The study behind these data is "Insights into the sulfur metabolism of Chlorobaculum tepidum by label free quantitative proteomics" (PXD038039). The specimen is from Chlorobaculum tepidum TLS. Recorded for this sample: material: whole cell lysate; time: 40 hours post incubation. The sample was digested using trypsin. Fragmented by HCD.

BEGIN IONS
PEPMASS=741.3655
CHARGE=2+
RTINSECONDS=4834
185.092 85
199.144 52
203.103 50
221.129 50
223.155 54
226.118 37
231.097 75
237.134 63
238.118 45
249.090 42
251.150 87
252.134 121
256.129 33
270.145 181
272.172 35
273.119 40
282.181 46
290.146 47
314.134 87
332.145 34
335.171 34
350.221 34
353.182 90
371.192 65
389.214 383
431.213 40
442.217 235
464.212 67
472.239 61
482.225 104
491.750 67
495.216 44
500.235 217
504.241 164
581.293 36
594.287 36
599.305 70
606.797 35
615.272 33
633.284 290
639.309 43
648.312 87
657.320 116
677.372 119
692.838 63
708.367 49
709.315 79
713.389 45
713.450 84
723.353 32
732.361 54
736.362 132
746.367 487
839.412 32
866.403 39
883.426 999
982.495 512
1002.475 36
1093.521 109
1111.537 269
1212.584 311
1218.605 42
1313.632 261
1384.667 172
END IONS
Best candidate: PATTEVHIEDVDR (confidence 0.99)
Modifications: none
Precursor mass error: +0.4 ppm
Intensity explained: 87%
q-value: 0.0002
Protein match: Dihydroxy-acid dehydratase (ilvD, Q8KER4)
Location: 308-320
Order taken from the database: D12-R13
Fragment ions: internal-TT-H2O 185.092; internal-TT 203.103; internal-HI-CO 223.155; internal-TE 231.097; internal-VH 237.134; internal-HI 251.150; b3-H2O 252.134; b3 270.145; y2-NH3 273.119; y2 290.146; internal-TTE-H2O 314.134; internal-TTE 332.145; internal-VHI 350.221; b4-H2O 353.182; b4 371.192; y3 389.214; internal-TTEV 431.213; y7++ 442.217; a5 472.239; b5-H2O 482.225; y8++ 491.750; internal-HIED 495.216; b5 500.235; y4 504.241; b6-H2O 581.293; b6 599.305; y10++ 606.797; y5-H2O 615.272; y5 633.284; y11-H2O++ 648.312; y11++ 657.320; y12++ 692.838; a7 708.367; parent-H2O++ 732.361; b7 736.362; y6 746.367; y7-NH3 866.403; y7 883.426; y8 982.495; b10 1093.521; y9 1111.537; y10 1212.584; y11 1313.632; y12 1384.667